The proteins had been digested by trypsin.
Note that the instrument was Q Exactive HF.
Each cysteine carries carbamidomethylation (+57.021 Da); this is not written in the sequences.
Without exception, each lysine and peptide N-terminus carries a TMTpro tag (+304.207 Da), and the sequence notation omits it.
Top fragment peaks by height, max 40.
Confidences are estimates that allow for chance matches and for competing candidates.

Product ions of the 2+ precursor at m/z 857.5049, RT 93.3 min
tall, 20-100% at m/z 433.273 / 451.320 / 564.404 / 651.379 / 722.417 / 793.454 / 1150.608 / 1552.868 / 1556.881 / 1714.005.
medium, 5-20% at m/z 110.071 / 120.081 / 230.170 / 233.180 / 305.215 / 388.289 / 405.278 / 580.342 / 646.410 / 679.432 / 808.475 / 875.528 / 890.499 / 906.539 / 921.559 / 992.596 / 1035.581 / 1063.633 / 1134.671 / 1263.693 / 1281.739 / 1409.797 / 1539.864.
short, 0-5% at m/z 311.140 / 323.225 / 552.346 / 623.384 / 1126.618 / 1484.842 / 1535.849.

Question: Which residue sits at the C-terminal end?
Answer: Lysine (K).

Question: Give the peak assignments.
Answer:
m/z 451.320: y1
m/z 564.404: y2
m/z 679.432: y3
m/z 808.475: y4
m/z 921.559: y5
m/z 992.596: y6
m/z 1063.633: y7
m/z 1134.671: y8
m/z 1281.739: y9
m/z 433.273: b1
m/z 580.342: b2
m/z 651.379: b3
m/z 722.417: b4
m/z 793.454: b5
m/z 906.539: b6
m/z 1035.581: b7
m/z 1150.608: b8
m/z 1263.693: b9
m/z 405.278: a1
m/z 552.346: a2
m/z 623.384: a3
m/z 1714.005: prec
m/z 120.081: imm(F)
m/z 305.215: intact tag

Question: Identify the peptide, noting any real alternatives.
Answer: QFAAALEDLK
Match confidence: secure, 99%

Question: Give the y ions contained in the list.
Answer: y1, y2, y3, y4, y5, y6, y7, y8 and y9.

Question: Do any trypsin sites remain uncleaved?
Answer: None were missed.

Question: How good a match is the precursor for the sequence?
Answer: The calculated m/z equals 857.5052; accordingly, the error equals -0.3 ppm.